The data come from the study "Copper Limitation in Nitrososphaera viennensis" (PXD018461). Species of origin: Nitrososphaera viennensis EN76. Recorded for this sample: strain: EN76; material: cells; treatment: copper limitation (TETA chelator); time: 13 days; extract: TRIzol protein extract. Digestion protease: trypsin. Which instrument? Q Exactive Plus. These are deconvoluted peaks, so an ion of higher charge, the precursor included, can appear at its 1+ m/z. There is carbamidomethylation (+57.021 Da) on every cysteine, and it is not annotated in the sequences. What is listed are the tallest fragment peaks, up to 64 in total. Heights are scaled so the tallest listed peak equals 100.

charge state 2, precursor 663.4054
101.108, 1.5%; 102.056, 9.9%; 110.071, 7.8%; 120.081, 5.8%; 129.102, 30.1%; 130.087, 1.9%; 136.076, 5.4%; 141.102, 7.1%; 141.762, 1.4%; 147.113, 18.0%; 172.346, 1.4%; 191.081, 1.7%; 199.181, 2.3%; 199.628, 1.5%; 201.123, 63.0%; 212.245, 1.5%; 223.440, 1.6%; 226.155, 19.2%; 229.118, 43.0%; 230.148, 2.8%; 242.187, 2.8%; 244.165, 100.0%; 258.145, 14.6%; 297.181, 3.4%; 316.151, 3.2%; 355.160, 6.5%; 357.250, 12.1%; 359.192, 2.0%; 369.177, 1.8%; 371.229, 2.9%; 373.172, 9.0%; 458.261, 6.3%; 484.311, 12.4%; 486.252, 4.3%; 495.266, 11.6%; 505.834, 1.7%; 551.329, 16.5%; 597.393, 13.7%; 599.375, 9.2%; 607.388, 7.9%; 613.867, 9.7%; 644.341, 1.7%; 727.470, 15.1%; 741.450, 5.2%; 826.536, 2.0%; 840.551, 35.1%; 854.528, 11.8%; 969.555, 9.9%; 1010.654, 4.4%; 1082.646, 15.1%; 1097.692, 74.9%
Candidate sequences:
1. VESGILKLELPK - very strong
Chemical formula: C61H108N14O18
Calculated monoisotopic mass: 1324.7966 Da
Precursor error: -0.3 ppm
Matched intensity: 82%
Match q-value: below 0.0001
Protein: Putative heat-shock protein Hsp20 (hsp20-1, A0A060HLM5)
Position in protein: 144-155
Taxon: Nitrososphaera viennensis
Measured neutral mass: 1324.796 Da
Ions assigned: {"101.108": "immonium K", "102.056": "immonium E", "129.102": "y1-H2O", "130.087": "y1-NH3", "147.113": "y1", "201.123": "a2", "226.155": "y2-H2O", "229.118": "b2", "242.187": "internal LK", "244.165": "y2", "258.145": "internal SGI", "316.151": "b3", "355.160": "b4-H2O", "357.250": "y3", "371.229": "internal KLE", "373.172": "b4", "458.261": "a5", "484.311": "internal LKLE", "486.252": "b5", "505.834": "y9^2+", "599.375": "y5", "613.867": "y11^2+", "727.470": "y6", "840.551": "y7", "969.555": "b9", "1010.654": "y9", "1082.646": "b10", "1097.692": "y10"}